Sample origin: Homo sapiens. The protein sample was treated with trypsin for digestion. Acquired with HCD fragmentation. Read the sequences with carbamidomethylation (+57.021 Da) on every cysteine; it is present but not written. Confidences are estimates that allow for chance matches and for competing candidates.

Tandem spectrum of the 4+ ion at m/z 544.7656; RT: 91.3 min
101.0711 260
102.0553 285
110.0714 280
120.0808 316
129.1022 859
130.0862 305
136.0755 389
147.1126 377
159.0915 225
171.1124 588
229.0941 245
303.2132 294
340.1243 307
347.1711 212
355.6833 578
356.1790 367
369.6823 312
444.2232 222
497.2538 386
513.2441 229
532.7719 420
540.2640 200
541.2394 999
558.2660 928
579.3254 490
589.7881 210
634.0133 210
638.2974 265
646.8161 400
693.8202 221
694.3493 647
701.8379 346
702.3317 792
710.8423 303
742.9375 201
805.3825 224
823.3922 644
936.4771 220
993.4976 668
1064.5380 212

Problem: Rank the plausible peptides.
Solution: KWENPTQNNAGLEDFERK (confidence 99%)

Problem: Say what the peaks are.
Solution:
541.2394,b4-NH3
558.2660,b4
129.1022,y1-H2O
702.3317,y12-NH3++
993.4976,y8
694.3493,y5
823.3922,y6
171.1124,internal-GL
579.3254,y4
532.7719,y9++
646.8161,y11++
497.2538,y8++
147.1126,y1
701.8379,y12-H2O++
120.0808,imm(F)
369.6823,b6-H2O++
130.0862,y1-NH3
710.8423,y12++
303.2132,y2
102.0553,imm(E)
638.2974,b5-NH3
101.0711,imm(Q)
229.0941,internal-NN
159.0915,imm(W)
805.3825,y6-H2O
444.2232,b3
936.4771,y7
1064.5380,y9
589.7881,y10++
540.2640,y14+++

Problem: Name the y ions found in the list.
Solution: y1, y2, y4, y5, y6, y7, y8, y9, y10, y11, y12 and y14.

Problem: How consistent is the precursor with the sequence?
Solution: -0.6 ppm, based on a calculated m/z of 544.7659.

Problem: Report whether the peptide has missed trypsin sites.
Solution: Missed cleavages: 2; C-terminal to K1 and R17.

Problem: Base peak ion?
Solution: The ion b4-NH3 gives the peak at m/z 541.2394; it corresponds to the first 4 residues (KWEN), charge 1+ after loss of ammonia.